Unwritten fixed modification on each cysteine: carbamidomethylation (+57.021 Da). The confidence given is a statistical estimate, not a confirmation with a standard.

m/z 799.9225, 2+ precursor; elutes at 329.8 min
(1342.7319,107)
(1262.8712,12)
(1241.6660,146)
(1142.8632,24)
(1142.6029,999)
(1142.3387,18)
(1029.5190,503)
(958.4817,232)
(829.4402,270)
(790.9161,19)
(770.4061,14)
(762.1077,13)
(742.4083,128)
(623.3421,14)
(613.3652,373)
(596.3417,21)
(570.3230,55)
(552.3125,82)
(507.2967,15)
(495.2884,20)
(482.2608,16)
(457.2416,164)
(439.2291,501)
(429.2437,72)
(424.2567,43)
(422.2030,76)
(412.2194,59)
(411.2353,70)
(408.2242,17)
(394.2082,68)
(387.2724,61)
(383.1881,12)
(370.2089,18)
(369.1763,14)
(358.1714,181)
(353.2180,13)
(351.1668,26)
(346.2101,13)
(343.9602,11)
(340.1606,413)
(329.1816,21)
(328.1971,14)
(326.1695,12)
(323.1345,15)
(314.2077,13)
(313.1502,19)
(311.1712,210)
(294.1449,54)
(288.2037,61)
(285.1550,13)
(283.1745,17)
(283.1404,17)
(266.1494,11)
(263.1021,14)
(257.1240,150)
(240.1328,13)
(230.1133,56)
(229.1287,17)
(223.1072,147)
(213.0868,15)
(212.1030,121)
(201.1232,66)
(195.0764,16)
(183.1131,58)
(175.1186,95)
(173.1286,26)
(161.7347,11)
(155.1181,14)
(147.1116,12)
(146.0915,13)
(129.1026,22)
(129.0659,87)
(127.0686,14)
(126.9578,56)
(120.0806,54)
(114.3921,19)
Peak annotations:
b2 129.07
internal TV-CO 173.13
y1 175.12
internal TV-H2O 183.11
internal TV 201.12
internal QT-H2O 212.10
a3 229.13
internal QT 230.11
b3 257.12
y2 288.20
internal QTV-H2O 311.17
internal TVI 314.21
internal PEV 326.17
internal QTV 329.18
b4-H2O 340.16
b4 358.17
y3 387.27
a5 429.24
b5-H2O 439.23
b5 457.24
b6-H2O 552.31
b6 570.32
y5-NH3 596.34
y5 613.37
y6 742.41
b8 770.41
precursor-H2O 2+ 790.92
y7 829.44
y8 958.48
y9 1029.52
y10 1142.60
y11 1241.67
Shortlist:
  GAQTVIAESEPEVLR | 99%
Elemental formula: C68H115N19O25
Calculated monoisotopic mass: 1597.8312 Da
Explained intensity: 81%
Bond coverage: 12 of 14
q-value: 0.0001
Measured neutral mass: 1597.830 Da
Order not fixed by the main ion series: G1-A2, P11-E12

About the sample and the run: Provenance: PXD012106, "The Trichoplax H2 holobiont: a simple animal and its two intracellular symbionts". Source organism: Trichoplax sp. H2. Conditions of this sample: material: whole animals. Digestion protease: trypsin. Mass spectrometer Q Exactive, fragmentation HCD.